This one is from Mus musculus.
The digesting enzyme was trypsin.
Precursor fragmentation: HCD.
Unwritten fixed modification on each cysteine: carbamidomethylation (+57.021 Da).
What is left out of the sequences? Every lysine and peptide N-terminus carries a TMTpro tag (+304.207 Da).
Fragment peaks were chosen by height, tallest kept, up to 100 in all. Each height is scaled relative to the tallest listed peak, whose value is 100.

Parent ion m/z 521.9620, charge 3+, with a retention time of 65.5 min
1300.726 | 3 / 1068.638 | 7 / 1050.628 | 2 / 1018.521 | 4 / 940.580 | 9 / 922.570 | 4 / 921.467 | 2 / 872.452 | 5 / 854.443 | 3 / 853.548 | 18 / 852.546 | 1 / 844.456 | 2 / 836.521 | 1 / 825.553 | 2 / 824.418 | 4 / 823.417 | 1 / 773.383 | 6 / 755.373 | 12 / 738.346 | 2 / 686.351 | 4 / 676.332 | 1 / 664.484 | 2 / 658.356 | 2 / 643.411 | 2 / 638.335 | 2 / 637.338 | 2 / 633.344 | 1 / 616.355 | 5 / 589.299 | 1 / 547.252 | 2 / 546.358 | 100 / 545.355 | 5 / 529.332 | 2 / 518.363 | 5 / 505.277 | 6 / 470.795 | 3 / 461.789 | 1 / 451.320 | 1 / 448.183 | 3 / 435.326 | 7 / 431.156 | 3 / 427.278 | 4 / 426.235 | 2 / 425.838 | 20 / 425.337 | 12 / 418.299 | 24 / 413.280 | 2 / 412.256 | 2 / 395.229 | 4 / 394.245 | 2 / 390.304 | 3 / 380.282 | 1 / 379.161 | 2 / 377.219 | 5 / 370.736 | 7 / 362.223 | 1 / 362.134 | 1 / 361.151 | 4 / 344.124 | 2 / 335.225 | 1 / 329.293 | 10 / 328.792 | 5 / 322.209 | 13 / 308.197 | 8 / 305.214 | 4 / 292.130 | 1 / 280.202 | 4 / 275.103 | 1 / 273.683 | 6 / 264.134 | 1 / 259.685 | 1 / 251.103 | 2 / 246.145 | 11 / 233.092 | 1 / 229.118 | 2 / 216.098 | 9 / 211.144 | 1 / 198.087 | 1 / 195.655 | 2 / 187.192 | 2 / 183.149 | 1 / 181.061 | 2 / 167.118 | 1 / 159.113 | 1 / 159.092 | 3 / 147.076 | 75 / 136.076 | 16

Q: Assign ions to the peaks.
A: y1 +Q = 147.076; y2 +V = 246.145; y7 = 824.418; y8 +P = 921.467; y9 +P = 1018.521; b1 +L = 418.299; b2 +Q = 546.358; b3 +P = 643.411; b5 +PL = 853.548; b6 +S = 940.580; b7 +Q = 1068.638; y2-NH3 = 229.118; b2-NH3 = 529.332; b5-NH3 = 836.521; b6-H2O = 922.570; b7-H2O = 1050.628; b9-H2O = 1300.726; a1 = 390.304; a2 = 518.363; a5 = 825.553; internal PL-CO = 183.149; internal SQ-H2O = 198.087; internal PL = 211.144; internal SQ = 216.098; internal YS-H2O = 233.092; internal YS = 251.103; internal QY-CO = 264.134; internal QY = 292.130; internal PPL = 308.197; internal SQY-H2O = 361.151; internal SQY = 379.161; internal PPLS = 395.229; internal PLSQ = 426.235; internal PLSQY = 589.299; internal PLSQYS = 676.332; internal PPLSQY = 686.351; imm. Y = 136.076; tag ion = 305.214

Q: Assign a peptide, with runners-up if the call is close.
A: LQPPLSQYSVQ [very strong]